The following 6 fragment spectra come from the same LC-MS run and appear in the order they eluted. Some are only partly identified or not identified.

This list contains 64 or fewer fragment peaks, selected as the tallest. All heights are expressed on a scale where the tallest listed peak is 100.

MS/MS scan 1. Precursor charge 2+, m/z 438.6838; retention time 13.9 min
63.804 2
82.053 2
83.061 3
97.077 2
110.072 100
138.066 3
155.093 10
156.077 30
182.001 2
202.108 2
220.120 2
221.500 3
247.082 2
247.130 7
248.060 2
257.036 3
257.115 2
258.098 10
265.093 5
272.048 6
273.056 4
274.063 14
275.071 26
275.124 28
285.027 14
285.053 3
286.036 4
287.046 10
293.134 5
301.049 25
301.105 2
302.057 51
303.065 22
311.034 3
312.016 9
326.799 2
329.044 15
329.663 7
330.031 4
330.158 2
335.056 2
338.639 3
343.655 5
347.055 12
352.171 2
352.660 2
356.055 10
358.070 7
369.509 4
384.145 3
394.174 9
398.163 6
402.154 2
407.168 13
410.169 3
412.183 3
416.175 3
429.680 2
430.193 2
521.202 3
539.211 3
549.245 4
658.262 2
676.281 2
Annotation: no assignments
Suggested sequence: unknown

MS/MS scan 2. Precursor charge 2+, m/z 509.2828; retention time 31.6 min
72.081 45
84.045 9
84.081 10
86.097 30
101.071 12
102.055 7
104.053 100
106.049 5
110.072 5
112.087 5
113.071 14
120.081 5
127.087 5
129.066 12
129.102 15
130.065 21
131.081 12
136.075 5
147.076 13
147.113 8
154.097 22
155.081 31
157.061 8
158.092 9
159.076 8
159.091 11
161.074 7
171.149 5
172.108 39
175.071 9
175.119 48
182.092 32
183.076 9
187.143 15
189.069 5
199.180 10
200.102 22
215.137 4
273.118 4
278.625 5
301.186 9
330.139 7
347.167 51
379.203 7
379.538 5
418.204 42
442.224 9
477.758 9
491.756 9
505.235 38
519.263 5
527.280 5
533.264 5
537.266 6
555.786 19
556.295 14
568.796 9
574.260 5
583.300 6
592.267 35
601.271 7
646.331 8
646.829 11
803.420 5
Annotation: no assignments
Suggested sequence: not identified

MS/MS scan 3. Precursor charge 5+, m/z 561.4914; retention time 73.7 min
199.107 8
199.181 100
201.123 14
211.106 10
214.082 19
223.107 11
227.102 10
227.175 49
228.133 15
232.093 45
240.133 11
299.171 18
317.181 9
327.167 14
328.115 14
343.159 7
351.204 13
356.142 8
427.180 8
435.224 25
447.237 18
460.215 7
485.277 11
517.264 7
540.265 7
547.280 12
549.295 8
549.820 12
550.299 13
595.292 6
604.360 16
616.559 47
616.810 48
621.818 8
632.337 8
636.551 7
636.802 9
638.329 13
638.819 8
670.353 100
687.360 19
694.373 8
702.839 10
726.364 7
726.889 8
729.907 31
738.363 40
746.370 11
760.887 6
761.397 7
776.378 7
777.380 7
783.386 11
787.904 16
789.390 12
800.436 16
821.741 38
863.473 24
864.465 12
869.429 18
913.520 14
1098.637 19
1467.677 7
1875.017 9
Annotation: no assignments
Suggested sequence: none found

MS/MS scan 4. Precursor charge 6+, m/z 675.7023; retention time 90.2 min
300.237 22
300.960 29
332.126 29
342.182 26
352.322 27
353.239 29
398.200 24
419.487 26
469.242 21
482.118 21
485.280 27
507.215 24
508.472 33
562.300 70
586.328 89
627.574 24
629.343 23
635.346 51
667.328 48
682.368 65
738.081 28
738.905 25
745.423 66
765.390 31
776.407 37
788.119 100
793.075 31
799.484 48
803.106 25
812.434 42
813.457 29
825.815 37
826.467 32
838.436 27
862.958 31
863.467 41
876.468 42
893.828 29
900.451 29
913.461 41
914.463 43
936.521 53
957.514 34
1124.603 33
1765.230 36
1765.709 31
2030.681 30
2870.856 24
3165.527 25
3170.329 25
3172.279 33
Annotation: no assignments
Suggested sequence: no peptide assigned

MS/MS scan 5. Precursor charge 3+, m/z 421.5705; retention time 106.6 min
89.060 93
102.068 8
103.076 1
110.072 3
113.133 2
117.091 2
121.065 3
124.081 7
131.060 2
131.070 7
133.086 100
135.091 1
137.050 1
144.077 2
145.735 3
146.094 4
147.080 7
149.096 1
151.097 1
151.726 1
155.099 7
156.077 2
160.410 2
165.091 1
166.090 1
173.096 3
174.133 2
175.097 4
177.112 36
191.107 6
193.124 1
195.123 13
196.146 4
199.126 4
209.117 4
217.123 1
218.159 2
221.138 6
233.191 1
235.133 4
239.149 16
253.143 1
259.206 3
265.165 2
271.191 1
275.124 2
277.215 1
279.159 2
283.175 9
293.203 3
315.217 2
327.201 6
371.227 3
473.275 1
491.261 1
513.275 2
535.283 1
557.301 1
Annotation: no assignments
Suggested sequence: EVWKQAGKGLF - doubtful, 30%

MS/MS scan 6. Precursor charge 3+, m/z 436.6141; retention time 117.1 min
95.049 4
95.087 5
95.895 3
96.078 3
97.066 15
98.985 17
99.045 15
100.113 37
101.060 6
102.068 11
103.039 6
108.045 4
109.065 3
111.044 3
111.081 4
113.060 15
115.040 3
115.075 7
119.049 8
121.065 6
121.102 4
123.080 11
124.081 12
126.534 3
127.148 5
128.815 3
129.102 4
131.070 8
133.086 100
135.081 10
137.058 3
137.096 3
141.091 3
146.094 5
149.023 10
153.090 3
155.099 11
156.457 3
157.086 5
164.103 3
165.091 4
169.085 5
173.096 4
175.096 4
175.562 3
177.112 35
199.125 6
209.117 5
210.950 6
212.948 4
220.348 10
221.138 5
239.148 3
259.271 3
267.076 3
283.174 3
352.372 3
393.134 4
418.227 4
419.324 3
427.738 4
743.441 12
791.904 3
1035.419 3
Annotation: no assignments
Suggested sequence: not identified

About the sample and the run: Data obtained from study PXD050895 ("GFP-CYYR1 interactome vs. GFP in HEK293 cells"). Species sampled: Homo sapiens. Sample conditions: strain: HEK293; material: cell lysate; extract: GFP-Trap affinity pull-down. The protein sample was treated with trypsin for digestion. The instrument in this experiment was Q Exactive HF-X; ions were fragmented by HCD.